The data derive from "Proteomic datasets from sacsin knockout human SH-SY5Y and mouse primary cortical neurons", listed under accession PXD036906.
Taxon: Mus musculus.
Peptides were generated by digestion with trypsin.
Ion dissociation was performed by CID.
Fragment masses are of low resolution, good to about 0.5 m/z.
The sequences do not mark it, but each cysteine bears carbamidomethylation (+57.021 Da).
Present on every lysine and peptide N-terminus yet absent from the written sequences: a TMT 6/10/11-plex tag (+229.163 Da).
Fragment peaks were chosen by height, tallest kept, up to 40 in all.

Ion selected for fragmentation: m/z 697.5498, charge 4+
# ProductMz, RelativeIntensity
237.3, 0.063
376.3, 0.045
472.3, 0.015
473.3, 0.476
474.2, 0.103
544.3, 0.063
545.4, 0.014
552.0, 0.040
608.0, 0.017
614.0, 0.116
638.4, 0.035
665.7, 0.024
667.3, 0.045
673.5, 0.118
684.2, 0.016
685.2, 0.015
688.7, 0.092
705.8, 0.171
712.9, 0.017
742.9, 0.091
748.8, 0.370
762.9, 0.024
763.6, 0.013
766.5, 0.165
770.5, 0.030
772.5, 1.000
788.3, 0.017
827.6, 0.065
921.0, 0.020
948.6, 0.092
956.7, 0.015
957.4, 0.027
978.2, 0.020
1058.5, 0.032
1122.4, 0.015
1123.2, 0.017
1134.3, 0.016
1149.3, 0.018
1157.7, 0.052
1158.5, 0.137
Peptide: QWECDGENDCHDHSDEAPK (almost certain, 99%)
PTMs: only the fixed ones; Molecular formula: C108[13C]8H169N31[15N]2O43S2; Calculated monoisotopic mass: 2786.1703 Da; Precursor mass error: -0.1 ppm; Matched intensity: 81%; Bonds covered: 7 of 18; Protein: Prolow-density lipoprotein receptor-related protein 1 (Lrp1, Q91ZX7); Protein positions: 2876-2894; Species: Mus musculus; Measured neutral mass: 2786.170 Da; Residues whose order the peaks leave open: Q1-C4, G6-E7, N8-H13, D15-A17
Peak assignments:
376.3,y1
473.3,y2
237.3,y2++
827.6,y12++
552.0,y12+++
614.0,y14+++
978.2,y15++
638.4,b13+++
667.3,b14+++
772.5,b17+++
766.5,b17-H2O+++
673.5,y4 or b3
705.8,y16+++ or b15+++
742.9,y17-H2O+++ or b16-H2O+++
748.8,y17+++ or b16+++
948.6,b5 or b13-NH3++
474.2,y2 iso1